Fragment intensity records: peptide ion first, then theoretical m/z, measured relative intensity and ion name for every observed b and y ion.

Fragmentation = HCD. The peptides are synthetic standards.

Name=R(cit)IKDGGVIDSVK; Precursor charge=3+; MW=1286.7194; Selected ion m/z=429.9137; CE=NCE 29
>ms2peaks
1. (147.113,18) = y1
2. (246.181,6) = y2
3. (271.176,3) = b2
4. (281.166,24) = y5 2+
5. (330.700,2) = y6 2+
6. (333.213,24) = y3
7. (448.240,83) = y4
8. (509.282,15) = y10 2+
9. (561.324,100) = y5
10. (565.824,2) = y11 2+
11. (571.320,2) = b5
12. (628.341,14) = b6
13. (660.393,6) = y6
14. (717.414,2) = y7
15. (727.410,5) = b7
16. (774.436,5) = y8
17. (889.463,7) = y9
$$$$

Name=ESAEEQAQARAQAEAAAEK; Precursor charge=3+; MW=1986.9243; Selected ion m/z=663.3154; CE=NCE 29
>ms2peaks
1. (147.113,9) = y1
2. (217.082,10) = b2
3. (276.155,10) = y2
4. (288.119,5) = b3
5. (347.193,5) = y3
6. (417.162,4) = b4
7. (418.230,4) = y4
8. (489.267,8) = y5
9. (522.775,12) = y10 2+
10. (558.294,32) = y11 2+
11. (618.309,4) = y6
12. (622.323,33) = y12 2+
13. (657.842,100) = y13 2+
14. (689.346,5) = y7
15. (721.871,75) = y14 2+
16. (786.392,81) = y15 2+
17. (817.405,3) = y8
18. (850.914,39) = y16 2+
19. (886.432,40) = y17 2+
20. (888.442,5) = y9
21. (929.948,10) = y18 2+
$$$$

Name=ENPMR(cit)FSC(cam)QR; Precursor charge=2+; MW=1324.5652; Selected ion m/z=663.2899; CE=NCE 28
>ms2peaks
1. (175.119,6) = y1
2. (244.093,15) = b2
3. (303.178,4) = y2
4. (341.146,2) = b3
5. (463.208,14) = y3
6. (472.186,2) = b4
7. (493.221,2) = y7 2+
8. (541.747,100) = y8 2+
9. (550.240,42) = y4
10. (697.309,88) = y5
11. (854.394,28) = y6
12. (985.434,8) = y7
13. (1082.487,29) = y8
$$$$

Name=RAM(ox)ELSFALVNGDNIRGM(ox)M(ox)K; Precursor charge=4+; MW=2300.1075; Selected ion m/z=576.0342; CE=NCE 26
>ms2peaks
1. (252.615,2) = b4 2+
2. (309.157,3) = b5 2+
3. (352.673,11) = b6 2+
4. (375.181,2) = b3
5. (422.869,4) = y11 3+
6. (426.208,5) = b7 2+
7. (441.220,3) = y7 2+
8. (460.564,5) = y12 3+
9. (461.726,25) = b8 2+
10. (484.243,2) = y13 3+
11. (498.734,2) = y8 2+
12. (504.223,17) = b4
13. (518.268,10) = b9 2+
14. (527.244,18) = y9 2+
15. (533.266,2) = y14 3+
16. (567.802,4) = b10 2+
17. (584.266,89) = y10 2+
18. (617.308,13) = b5
19. (633.800,100) = y11 2+
20. (690.342,71) = y12 2+
21. (704.340,28) = b6
22. (725.861,41) = y13 2+
23. (767.390,3) = y6
24. (799.395,12) = y14 2+
25. (842.911,12) = y15 2+
26. (851.408,27) = b7
27. (881.433,2) = y7
28. (922.445,40) = b8
29. (1035.529,14) = b9
30. (1167.525,2) = y10
$$$$

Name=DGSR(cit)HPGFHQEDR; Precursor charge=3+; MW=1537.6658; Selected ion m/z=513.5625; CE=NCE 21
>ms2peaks
1. (173.056,5) = b2
2. (175.119,6) = y1
3. (260.088,9) = b3
4. (290.146,7) = y2
5. (342.657,9) = y5 2+
6. (417.173,4) = b4
7. (419.188,4) = y3
8. (444.702,2) = y7 2+
9. (493.228,92) = y8 2+
10. (496.720,12) = b9 2+
11. (547.247,13) = y4
12. (554.232,12) = b5
13. (560.750,4) = b10 2+
14. (561.757,100) = y9 2+
15. (625.271,7) = b11 2+
16. (640.300,13) = y10 2+
17. (682.784,10) = b12 2+
18. (683.816,10) = y11 2+
19. (684.306,4) = y5
20. (855.374,2) = b8
21. (888.396,3) = y7
$$$$

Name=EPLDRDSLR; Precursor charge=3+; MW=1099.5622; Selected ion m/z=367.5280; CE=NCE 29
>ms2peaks
1. (175.119,14) = y1
2. (288.203,4) = y2
3. (323.685,43) = y5 2+
4. (375.235,13) = y3
5. (381.199,100) = y6 2+
6. (437.741,82) = y7 2+
7. (486.267,7) = y8 2+
8. (490.262,8) = y4
$$$$

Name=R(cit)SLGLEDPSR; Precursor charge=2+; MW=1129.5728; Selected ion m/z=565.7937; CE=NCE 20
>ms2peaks
1. (175.119,3) = y1
2. (245.124,23) = b2
3. (262.151,1) = y2
4. (358.208,21) = b3
5. (359.204,59) = y3
6. (387.193,1) = y7 2+
7. (415.230,4) = b4
8. (443.735,49) = y8 2+
9. (474.231,47) = y4
10. (487.251,15) = y9 2+
11. (528.314,8) = b5
12. (603.273,100) = y5
13. (657.357,6) = b6
14. (716.357,32) = y6
15. (772.384,17) = b7
16. (773.379,94) = y7
17. (886.463,38) = y8
18. (973.495,13) = y9
$$$$

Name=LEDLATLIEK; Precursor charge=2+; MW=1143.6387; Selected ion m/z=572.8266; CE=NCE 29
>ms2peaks
1. (147.113,8) = y1
2. (243.134,14) = b2
3. (276.155,14) = y2
4. (358.161,10) = b3
5. (389.239,14) = y3
6. (451.763,2) = y8 2+
7. (502.324,16) = y4
8. (603.371,55) = y5
9. (674.408,100) = y6
10. (787.492,29) = y7
11. (902.519,71) = y8
$$$$

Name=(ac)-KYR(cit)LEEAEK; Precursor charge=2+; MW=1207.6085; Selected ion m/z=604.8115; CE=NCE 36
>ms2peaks
1. (147.113,36) = y1
2. (171.113,51) = b1
3. (276.155,16) = y2
4. (334.176,33) = b2
5. (347.193,24) = y3
6. (476.235,27) = y4
7. (605.278,31) = y5
8. (718.362,100) = y6
9. (862.430,2) = b6
10. (875.447,2) = y7
11. (1038.510,9) = y8
$$$$

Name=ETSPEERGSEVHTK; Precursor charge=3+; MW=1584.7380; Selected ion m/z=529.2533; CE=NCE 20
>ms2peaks
1. (231.098,9) = b2
2. (248.160,3) = y2
3. (318.130,2) = b3
4. (350.685,2) = y6 2+
5. (385.219,1) = y3
6. (457.246,6) = y8 2+
7. (484.288,2) = y4
8. (521.767,19) = y9 2+
9. (586.289,14) = y10 2+
10. (613.330,2) = y5
11. (634.815,100) = y11 2+
12. (678.331,70) = y12 2+
13. (728.855,6) = y13 2+
14. (757.384,2) = y7
$$$$

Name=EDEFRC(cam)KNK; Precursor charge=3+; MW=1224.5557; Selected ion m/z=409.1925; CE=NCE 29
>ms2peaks
1. (147.113,28) = y1
2. (195.129,3) = y3 2+
3. (245.077,12) = b2
4. (261.156,27) = y2
5. (353.195,42) = y5 2+
6. (426.729,100) = y6 2+
7. (491.250,67) = y7 2+
8. (540.232,65) = b8 2+
9. (548.764,59) = y8 2+
$$$$